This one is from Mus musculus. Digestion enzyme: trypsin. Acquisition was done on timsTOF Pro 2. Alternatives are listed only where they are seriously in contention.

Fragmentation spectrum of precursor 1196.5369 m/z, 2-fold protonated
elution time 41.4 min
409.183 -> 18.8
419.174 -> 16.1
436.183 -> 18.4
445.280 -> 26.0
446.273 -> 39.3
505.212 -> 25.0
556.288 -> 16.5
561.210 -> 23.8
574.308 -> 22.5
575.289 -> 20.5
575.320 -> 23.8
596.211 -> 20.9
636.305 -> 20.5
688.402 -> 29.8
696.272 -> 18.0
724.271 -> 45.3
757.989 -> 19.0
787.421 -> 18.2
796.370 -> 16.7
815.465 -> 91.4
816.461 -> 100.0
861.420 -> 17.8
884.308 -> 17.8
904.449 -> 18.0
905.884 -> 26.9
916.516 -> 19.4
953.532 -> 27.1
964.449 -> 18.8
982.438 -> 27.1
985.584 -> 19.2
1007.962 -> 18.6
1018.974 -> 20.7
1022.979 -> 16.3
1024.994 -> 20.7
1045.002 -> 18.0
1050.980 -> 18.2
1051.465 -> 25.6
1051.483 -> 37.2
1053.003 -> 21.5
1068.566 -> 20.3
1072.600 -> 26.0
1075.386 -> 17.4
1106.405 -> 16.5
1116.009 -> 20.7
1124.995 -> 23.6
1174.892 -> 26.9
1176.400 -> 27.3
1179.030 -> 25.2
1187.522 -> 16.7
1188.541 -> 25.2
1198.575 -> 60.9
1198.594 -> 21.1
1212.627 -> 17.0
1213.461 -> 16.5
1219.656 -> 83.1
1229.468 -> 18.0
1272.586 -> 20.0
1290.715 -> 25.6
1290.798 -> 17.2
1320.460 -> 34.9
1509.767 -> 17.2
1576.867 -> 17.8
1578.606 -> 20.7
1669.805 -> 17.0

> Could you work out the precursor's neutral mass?
Take the m/z, subtract 1.00728, multiply what remains by 2, and you get 2391.059 Da.

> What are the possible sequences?
YQGSC[+57.0215]GAC[+57.0215]W[+31.9898]AFSAVGALEGQLK, probability 0.90

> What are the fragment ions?
445.280 = y(4) | 815.465 = y(8) | 985.584 = y(10) | 1072.600 = y(11) | 1219.656 = y(12) | 1290.715 = y(13) | 1050.980 = y(20)++ | 436.183 = b(4) | 596.211 = b(5) | 724.271 = b(7) | 884.308 = b(8) | 1320.460 = b(11) | 861.420 = y(16)-H2O++ | 1187.522 = precursor-H2O++ | 1051.483 = y(20)++ isotope

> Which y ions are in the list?
y4, y8, y10, y11, y12, y13 and y20.

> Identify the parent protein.
Cathepsin S (Ctss, O70370), residues 140 to 161.

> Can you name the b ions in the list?
b4, b5, b7, b8 and b11.

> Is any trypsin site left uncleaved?
No, none.